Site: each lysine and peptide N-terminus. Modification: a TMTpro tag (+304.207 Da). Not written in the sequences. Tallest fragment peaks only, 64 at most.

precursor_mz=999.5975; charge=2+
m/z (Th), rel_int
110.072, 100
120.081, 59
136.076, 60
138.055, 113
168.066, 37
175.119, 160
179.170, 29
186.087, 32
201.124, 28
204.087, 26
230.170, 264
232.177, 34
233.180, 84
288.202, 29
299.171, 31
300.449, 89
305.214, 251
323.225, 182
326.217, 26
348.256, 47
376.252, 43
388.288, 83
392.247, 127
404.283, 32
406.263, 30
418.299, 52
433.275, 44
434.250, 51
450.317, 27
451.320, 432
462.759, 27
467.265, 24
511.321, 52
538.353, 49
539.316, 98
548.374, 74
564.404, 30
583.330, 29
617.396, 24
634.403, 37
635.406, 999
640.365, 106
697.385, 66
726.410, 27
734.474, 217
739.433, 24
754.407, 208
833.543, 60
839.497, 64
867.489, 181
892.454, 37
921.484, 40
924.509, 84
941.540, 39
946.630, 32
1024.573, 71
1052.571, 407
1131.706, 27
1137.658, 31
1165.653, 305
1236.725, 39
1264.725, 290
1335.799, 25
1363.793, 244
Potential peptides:
  SFTGGLGQLVVPSK, confident
Precursor error: -0.1 ppm
Matched intensity: 70%
Cleavages seen: 13 of 13
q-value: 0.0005
Protein match: TSC22 domain family protein 4 (TSC22D4, Q9Y3Q8)
Species: Homo sapiens
Residues the ladder does not order: none
Assigned peaks: imm F (120.081), int(GQ) (186.087), int(LGQ) (299.171), whole tag (305.214), b1+ (392.247), y1+ (451.320), a2+ (511.321), y2+ (538.353), b2+ (539.316), y3-H2O+ (617.396), y3+ (635.406), b3+ (640.365), b4+ (697.385), a5+ (726.410), y4+ (734.474), b5+ (754.407), y5+ (833.543), a6+ (839.497), b6+ (867.489), b7+ (924.509), y6+ (946.630), a8+ (1024.573), b8+ (1052.571), y8+ (1131.706), a9+ (1137.658), b9+ (1165.653), a10+ (1236.725), b10+ (1264.725), a11+ (1335.799), b11+ (1363.793)

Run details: The material is from Homo sapiens. Proteolysis: trypsin. MS used: Q Exactive HF-X. Peaks come from MaxQuant's processed lists, in which most multiply charged fragments are given as 1+.